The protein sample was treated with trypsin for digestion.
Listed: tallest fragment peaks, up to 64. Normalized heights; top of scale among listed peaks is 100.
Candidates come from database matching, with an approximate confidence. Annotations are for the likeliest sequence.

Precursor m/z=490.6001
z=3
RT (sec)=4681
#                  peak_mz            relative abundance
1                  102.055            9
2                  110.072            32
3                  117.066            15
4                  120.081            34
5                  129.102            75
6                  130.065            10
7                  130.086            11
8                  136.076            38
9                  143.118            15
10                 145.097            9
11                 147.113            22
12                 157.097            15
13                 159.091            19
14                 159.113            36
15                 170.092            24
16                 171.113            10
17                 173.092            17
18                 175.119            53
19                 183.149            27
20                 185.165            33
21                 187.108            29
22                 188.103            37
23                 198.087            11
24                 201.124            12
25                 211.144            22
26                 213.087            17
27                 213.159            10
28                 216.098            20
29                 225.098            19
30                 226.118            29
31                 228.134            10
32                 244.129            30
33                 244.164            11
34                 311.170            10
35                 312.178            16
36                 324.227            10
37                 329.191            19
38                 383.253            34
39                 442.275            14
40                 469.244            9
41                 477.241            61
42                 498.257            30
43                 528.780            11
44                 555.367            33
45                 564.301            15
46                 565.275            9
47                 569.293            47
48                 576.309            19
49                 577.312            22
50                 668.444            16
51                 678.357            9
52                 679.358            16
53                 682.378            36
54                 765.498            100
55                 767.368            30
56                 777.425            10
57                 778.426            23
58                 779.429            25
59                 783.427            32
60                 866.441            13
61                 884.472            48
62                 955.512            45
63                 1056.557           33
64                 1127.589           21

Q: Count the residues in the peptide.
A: Length: 14 residues.

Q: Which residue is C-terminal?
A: It is arginine (R).

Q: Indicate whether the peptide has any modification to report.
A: No modifications to list.

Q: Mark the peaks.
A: 175.119 = y1; 312.178 = y2; 498.257 = y3; 569.293 = y4; 682.378 = y5; 783.427 = y6; 884.472 = y7; 955.512 = y8; 1056.557 = y9; 528.780 = y9(2+); 1127.589 = y10; 564.301 = y10(2+); 187.108 = b2; 244.129 = b3; 226.118 = b3-18; 159.113 = a2; 228.134 = int. GVA; 110.072 = imm H; 159.091 = imm W

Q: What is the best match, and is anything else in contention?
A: VSGVATATTLAWHR (almost certain, 99%)